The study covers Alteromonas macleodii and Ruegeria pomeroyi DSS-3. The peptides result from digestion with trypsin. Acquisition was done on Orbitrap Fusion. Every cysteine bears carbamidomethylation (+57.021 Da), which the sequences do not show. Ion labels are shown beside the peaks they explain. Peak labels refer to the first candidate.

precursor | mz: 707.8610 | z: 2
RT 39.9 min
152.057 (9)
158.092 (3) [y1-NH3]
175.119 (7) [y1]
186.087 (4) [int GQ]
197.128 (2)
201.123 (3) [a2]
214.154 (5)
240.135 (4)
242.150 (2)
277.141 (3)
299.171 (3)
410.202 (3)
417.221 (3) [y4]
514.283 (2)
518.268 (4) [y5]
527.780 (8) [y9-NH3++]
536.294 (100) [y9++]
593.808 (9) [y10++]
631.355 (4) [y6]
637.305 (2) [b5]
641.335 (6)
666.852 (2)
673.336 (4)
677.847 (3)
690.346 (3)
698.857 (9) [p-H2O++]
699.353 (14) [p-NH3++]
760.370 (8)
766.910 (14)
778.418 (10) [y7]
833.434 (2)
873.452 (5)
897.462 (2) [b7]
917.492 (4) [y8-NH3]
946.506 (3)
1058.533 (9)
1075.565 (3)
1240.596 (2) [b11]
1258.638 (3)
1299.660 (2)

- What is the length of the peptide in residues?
  Residues: 12.

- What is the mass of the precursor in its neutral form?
  Multiplying (m/z − 1.00728) by 2 gives a neutral mass of 1413.707 Da.

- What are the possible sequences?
  VEDHRFLTGQGR - secure

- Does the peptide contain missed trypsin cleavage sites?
  1 skipped, after R5.

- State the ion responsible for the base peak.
  m/z 536.294 represents y9++, namely the last 9 residues (HRFLTGQGR), charge 2+.

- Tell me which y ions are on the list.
  y1, y4, y5, y6, y7, y9 and y10.

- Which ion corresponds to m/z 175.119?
  m/z 175.119 = y1; the last residue (R), charge 1+.